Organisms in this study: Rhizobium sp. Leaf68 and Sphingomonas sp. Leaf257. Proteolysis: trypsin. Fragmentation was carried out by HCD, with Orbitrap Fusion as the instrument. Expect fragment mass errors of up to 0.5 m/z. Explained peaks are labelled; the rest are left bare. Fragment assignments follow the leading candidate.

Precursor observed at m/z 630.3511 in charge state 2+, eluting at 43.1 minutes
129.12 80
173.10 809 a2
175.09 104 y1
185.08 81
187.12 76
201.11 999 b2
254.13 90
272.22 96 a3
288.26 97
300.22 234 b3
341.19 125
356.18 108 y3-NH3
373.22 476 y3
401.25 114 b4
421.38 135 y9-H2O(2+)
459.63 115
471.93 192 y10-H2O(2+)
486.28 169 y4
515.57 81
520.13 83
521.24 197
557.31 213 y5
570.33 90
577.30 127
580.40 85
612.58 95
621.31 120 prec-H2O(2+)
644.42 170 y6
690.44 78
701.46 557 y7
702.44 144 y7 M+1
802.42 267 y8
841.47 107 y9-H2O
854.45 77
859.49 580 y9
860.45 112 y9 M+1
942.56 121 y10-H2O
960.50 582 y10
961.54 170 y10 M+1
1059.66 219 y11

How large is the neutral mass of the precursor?
1258.688 Da = 2 × (m/z − 1.00728).

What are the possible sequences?
SIVTGTGSALPTR
Confidence: almost certain, 99%
Competing matches: none

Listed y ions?
y1, y3, y4, y5, y6, y7, y8, y9, y10 and y11.

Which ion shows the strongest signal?
Ion: b2. m/z: 201.11. Corresponds to the first 2 residues (SI), charge 1+.